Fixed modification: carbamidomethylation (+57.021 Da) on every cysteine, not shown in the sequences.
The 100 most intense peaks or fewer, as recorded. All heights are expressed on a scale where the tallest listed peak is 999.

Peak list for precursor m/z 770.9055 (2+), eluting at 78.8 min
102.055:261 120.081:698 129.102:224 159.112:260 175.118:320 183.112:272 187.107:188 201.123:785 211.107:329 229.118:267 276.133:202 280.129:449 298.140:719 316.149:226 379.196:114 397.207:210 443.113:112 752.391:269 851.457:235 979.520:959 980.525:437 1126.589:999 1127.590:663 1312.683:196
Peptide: EVSVFGAVSELFTR
Chance of being right: 0.99
Error: +2.0 ppm; Intensity explained: 88%; Bond coverage: 7 of 13; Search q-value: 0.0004; Protein: Hydroxymethylglutaryl-CoA lyase, mitochondrial (Hmgcl, P38060); Residues: 123-136; Species: Mus musculus; Observed mass: 1539.796 Da
Fragment annotation: 102.06 = a_1, 120.08 = imm(F), 159.11 = VS-28 internal, 175.12 = y_1, 187.11 = VS internal, 201.12 = a_2, 211.11 = b_2-18, 229.12 = b_2, 276.13 = FGA internal, 298.14 = b_3-18, 316.15 = b_3, 397.21 = b_4-18, 752.39 = y_6, 851.46 = y_7, 979.52 = y_9, 980.53 = y_9 iso1, 1126.59 = y_10, 1127.59 = y_10 iso1, 1312.68 = y_12

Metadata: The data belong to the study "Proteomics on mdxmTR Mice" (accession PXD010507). The biological material was derived from Mus musculus. The sample: strain: mdxmTR; material: skeletal muscle. The sample was digested using trypsin. MS/MS acquired on Q Exactive.